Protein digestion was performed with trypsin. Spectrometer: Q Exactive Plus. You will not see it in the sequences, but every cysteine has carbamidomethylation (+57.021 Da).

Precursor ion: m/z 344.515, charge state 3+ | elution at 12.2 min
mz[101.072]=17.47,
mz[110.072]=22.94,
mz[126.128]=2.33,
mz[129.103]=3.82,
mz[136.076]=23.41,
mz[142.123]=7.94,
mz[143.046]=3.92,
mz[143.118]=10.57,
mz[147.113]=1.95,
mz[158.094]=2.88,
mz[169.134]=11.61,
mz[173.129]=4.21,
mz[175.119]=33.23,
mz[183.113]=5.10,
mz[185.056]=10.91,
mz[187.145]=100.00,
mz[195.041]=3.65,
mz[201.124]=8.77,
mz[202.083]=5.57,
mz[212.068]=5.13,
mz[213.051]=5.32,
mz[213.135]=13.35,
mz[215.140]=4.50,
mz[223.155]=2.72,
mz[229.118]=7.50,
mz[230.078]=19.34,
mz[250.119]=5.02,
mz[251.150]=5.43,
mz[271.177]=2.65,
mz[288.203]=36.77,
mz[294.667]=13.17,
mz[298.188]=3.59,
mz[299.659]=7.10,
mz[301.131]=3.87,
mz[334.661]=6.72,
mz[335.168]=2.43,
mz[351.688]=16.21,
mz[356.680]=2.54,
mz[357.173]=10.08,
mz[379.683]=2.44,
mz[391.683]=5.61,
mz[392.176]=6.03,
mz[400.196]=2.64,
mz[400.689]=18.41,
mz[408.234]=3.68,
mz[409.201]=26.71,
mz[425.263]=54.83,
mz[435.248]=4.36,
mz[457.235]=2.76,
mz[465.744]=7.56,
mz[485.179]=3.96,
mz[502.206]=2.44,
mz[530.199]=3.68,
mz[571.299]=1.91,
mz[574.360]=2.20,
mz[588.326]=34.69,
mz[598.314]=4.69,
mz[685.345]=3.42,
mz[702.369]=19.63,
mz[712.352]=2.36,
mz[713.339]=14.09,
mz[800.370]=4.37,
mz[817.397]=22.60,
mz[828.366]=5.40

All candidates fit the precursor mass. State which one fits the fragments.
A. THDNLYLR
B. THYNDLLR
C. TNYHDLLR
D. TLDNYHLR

Answer D: TLDNYHLR.

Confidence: 0.99
What each peak is: 187.145 (a2), 425.263 (y3), 288.203 (y2), 588.326 (y4), 175.119 (y1), 409.201 (y6^2), 136.076 (immonium Y), 110.072 (immonium H), 817.397 (y6), 702.369 (y5), 230.078 (internal DN), 400.689 (y6-NH3^2), 351.688 (y5^2), 213.135 (y3^2), 294.667 (y4^2), 201.124 (internal LD-CO), 465.744 (y7^2), 229.118 (internal LD), 202.083 (internal DN-CO), 251.150 (internal HL), 215.140 (b2), 800.370 (y6-NH3), 301.131 (internal YH), 530.199 (internal DNYH), 408.234 (y3-NH3), 685.345 (y5-NH3), 158.094 (y1-NH3), 457.235 (y7-NH3^2), 223.155 (internal HL-CO), 271.177 (y2-NH3), 400.196 (y6-H2O^2), 571.299 (y4-NH3)